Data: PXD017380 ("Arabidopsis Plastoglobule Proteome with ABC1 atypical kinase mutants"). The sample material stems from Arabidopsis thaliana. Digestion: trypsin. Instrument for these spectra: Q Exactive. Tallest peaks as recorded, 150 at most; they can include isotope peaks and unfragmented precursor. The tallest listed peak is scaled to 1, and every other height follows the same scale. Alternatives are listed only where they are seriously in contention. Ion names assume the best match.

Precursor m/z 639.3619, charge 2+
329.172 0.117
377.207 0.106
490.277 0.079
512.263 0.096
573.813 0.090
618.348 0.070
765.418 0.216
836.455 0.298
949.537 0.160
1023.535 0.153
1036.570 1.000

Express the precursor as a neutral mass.
That works out to 1276.709 Da: (m/z − 1.00728) × 2.

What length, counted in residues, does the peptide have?
Its length is 11 residues.

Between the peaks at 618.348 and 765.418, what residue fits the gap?
Measured gap 147.070 versus residue mass 147.068: a match to phenylalanine (F).

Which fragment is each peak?
y9 = 1036.570 | y7 = 836.455 | y6 = 765.418 | y8 = 949.537 | y3 = 377.207 | y10-H2O++ = 573.813 | y5 = 618.348

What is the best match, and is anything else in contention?
LQSLAFQLTEK 0.99

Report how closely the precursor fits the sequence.
We calculate m/z 639.3586, so the error is +5.1 ppm.

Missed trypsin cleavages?
None were missed.

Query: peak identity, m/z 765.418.
m/z 765.418 is assigned as y6, that is, the last 6 residues (FQLTEK), charge 1+.